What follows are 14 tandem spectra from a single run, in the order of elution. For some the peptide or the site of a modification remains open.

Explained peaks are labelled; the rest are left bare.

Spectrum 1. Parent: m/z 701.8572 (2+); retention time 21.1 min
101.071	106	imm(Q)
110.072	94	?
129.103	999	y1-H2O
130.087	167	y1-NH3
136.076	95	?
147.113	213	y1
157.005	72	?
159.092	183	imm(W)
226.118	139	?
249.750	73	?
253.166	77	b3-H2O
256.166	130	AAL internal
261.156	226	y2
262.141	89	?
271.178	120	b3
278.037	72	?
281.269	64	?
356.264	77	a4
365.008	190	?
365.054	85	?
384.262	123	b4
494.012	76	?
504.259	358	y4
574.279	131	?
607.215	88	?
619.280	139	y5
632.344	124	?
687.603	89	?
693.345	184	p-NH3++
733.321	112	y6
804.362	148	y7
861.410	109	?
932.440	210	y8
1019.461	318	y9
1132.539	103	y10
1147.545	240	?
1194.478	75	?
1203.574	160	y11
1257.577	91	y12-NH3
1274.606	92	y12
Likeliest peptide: KAALSQANN[+0.9840]GWNK
Probability correct: 95%
Alternative assignments: -
Modifications: deamidation on N9; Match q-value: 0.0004

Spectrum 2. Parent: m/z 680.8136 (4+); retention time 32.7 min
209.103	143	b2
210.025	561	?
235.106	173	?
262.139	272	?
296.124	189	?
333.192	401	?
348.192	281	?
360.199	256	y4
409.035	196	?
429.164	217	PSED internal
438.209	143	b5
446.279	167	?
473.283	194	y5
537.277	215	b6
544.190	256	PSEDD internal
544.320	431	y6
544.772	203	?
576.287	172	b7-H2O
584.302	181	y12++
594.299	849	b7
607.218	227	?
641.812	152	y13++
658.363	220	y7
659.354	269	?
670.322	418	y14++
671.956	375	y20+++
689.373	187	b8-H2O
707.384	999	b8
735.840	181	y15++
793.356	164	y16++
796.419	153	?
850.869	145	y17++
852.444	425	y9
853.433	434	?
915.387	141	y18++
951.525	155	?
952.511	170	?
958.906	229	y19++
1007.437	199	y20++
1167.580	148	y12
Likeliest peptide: AHGTAVGLPSEDDMGN[+0.9840]SEVGHNALGAGR
Probability correct: 90%
Alternative assignments: AHGTAVGLPSEDDMGNSEVGHN[+0.9840]ALGAGR, probability 5%
Modifications: deamidation on N16; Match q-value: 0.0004

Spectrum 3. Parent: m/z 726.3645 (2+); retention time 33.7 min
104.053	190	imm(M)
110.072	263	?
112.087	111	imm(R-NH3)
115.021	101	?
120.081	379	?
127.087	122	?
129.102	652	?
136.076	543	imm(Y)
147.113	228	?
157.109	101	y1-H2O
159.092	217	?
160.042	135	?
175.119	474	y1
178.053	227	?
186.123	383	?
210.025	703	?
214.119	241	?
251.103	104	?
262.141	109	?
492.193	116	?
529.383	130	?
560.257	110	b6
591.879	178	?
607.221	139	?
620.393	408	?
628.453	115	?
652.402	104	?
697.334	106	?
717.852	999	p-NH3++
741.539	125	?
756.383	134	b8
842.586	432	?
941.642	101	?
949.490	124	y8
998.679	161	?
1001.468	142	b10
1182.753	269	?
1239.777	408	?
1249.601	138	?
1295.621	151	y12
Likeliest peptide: RGSAMGPVMNYLR
Probability correct: 90%
Alternative assignments: -
Modifications: none; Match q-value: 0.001

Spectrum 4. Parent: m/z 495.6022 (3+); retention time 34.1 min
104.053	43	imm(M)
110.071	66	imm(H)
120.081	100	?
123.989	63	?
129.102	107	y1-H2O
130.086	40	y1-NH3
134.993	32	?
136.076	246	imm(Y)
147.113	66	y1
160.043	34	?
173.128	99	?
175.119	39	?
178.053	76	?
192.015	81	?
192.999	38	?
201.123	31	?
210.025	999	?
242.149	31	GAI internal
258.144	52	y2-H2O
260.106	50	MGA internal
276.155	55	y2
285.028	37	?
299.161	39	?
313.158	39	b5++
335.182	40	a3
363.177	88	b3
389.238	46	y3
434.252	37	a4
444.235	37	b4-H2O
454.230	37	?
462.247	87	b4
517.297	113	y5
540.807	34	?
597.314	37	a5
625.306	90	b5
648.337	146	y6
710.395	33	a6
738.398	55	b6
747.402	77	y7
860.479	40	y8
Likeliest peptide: KN[-17.0265]HVYLVMGAIEK
Probability correct: 70%
Alternative assignments: -

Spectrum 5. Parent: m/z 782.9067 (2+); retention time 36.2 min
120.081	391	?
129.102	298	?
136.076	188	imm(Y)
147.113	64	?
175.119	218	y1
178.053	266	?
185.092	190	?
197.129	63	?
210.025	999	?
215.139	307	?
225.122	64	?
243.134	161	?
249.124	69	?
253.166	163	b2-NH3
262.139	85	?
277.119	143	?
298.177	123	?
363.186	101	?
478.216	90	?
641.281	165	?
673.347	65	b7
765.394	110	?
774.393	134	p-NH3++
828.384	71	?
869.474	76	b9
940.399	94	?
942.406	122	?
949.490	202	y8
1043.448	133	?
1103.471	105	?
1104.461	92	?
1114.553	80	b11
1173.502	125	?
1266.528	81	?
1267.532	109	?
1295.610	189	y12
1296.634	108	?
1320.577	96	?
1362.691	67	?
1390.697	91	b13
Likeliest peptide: LRGSAMGPVMNYLR
Probability correct: 90%
Alternative assignments: -
Modifications: none; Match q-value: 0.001

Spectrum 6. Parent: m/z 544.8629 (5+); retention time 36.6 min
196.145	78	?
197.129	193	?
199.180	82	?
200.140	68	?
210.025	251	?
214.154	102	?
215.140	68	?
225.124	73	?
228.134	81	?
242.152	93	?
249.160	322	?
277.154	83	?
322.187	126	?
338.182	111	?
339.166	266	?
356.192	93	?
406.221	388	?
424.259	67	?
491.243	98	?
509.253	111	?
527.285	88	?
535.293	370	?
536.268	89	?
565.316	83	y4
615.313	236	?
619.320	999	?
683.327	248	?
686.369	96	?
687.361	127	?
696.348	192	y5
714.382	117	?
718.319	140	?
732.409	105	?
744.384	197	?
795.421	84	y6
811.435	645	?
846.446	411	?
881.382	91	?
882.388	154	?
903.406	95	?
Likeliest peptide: GSSSGGSWSYKALRGSAMGPVMNYLR isolated at M+1
Probability correct: 60%
Alternative assignments: -

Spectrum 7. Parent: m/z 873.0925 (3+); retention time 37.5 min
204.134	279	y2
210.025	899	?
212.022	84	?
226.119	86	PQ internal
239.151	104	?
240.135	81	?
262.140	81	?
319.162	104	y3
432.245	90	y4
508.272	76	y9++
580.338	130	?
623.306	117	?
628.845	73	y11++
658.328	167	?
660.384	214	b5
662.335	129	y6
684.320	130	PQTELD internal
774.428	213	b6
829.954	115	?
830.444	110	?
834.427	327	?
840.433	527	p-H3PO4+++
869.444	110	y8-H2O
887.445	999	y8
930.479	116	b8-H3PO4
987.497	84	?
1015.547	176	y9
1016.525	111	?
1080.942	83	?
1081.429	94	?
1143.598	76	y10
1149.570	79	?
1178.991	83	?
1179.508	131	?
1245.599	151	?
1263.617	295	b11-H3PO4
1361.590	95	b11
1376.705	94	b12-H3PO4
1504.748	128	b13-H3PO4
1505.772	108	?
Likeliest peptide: YRQLVNSS[+79.9663]FADLQKPQTELDGK
Probability correct: 50%
Alternative assignments: YRQLVNS[+79.9663]SFADLQKPQTELDGK, probability 45%

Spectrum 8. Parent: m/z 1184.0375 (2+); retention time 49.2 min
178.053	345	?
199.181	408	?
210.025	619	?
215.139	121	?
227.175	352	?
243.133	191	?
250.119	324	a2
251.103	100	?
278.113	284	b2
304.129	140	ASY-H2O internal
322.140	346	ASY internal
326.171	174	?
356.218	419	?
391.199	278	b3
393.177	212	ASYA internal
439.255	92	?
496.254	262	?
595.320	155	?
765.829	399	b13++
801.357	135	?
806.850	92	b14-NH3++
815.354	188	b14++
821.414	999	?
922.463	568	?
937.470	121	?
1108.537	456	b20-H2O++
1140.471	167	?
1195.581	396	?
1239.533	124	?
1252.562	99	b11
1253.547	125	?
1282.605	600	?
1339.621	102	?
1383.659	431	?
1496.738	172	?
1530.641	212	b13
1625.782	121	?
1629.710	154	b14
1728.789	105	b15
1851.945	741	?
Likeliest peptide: NYINGGQFDKDYDVVASYAID
Probability correct: 70%
Alternative assignments: -

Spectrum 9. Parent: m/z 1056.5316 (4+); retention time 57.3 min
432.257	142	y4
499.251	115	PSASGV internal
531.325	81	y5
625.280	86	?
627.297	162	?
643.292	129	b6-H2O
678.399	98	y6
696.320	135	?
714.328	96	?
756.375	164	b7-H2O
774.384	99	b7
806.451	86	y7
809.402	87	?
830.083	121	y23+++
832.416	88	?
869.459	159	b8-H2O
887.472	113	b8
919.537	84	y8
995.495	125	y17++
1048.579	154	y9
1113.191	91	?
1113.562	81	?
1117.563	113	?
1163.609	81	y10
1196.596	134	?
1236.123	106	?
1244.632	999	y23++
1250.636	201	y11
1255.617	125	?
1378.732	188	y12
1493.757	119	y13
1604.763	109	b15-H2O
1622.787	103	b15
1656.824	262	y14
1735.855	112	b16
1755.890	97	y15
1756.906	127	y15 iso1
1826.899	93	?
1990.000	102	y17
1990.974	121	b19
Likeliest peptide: SLTETELLPITEADSIPSASGVYAVYDKSDELQFVGISR, carrying a sodium ion in place of a proton (+21.982 Da) at an undetermined site
Probability correct: 90%
Alternative assignments: -

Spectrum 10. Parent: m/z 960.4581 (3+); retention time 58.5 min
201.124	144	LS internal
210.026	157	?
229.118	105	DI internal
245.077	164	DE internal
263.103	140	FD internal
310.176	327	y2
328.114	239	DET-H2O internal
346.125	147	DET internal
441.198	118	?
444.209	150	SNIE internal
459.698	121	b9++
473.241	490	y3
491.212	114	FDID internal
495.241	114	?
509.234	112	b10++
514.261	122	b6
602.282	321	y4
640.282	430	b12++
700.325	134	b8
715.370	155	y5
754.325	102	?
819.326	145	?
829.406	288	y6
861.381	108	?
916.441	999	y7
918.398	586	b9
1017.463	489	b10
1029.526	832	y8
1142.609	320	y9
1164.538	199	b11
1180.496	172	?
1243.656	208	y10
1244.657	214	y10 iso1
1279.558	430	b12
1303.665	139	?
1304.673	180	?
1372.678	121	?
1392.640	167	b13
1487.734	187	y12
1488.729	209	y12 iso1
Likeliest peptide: VGGDGKDAW[+31.9898]VFDIDETLLSNIEYYK
Probability correct: 90%
Alternative assignments: -
Modifications: dioxidation on W9; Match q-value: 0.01

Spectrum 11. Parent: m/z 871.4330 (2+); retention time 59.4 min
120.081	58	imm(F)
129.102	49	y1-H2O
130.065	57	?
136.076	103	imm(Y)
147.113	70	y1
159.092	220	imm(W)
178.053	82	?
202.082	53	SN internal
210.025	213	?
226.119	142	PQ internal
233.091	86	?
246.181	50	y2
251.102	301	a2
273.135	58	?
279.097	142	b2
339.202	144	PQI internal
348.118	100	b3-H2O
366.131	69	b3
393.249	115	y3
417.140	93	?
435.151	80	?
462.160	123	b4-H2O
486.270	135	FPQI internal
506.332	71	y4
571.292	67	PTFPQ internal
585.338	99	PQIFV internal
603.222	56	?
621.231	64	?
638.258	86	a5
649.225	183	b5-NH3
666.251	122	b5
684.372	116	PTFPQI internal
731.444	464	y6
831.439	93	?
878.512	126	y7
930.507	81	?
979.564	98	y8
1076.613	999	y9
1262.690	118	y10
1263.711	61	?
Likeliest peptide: N[+0.9840]YSNWPTFPQIFVK
Probability correct: 98%
Alternative assignments: -
Modifications: deamidation on N1; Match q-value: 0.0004

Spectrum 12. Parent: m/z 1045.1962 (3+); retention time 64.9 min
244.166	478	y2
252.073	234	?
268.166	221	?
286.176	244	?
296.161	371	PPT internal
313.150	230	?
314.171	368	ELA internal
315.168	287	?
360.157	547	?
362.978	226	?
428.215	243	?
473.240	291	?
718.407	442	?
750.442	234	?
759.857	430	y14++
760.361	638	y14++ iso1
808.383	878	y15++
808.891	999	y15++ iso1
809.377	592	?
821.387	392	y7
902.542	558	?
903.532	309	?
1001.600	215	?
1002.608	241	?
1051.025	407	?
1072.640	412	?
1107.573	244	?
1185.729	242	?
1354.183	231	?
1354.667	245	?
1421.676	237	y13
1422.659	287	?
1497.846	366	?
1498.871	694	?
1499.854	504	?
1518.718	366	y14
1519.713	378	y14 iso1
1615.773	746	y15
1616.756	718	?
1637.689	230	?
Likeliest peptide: ADELASLGFTVLWLPPPTESVSPEGYMPK isolated at M+2
Probability correct: 60%
Alternative assignments: -

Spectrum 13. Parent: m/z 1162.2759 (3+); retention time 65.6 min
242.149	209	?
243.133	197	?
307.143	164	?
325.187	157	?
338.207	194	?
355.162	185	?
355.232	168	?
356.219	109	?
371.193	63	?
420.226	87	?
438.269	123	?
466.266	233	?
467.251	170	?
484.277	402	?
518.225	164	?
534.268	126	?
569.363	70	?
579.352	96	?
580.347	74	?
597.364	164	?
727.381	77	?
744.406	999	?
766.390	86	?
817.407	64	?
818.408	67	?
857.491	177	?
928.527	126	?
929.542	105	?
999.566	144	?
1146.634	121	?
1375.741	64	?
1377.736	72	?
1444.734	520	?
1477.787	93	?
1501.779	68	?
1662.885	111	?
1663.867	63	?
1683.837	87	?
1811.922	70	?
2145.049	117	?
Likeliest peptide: unassigned

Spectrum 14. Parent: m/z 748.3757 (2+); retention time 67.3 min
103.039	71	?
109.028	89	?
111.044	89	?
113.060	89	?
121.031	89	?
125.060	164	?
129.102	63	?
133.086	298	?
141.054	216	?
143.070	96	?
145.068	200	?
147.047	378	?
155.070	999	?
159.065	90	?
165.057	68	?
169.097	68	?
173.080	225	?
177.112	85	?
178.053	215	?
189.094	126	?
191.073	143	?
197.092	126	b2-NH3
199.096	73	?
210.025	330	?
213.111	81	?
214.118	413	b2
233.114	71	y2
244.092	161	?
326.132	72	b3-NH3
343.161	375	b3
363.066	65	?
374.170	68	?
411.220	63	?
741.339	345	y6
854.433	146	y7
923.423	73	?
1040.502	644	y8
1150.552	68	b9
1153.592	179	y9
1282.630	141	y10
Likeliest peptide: VNEIWLPFELDV + a sodium ion in place of a proton (+21.982 Da) (site open)
Probability correct: 90%
Alternative assignments: -

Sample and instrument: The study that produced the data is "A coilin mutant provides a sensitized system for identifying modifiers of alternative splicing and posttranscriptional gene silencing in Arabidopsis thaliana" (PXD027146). Sample source (organism): Arabidopsis thaliana. The sample: strain: Col-0; material: seedlings; time: 2 weeks old. The digest was prepared with trypsin. Fragmentation was carried out by HCD, with Q Exactive as the instrument.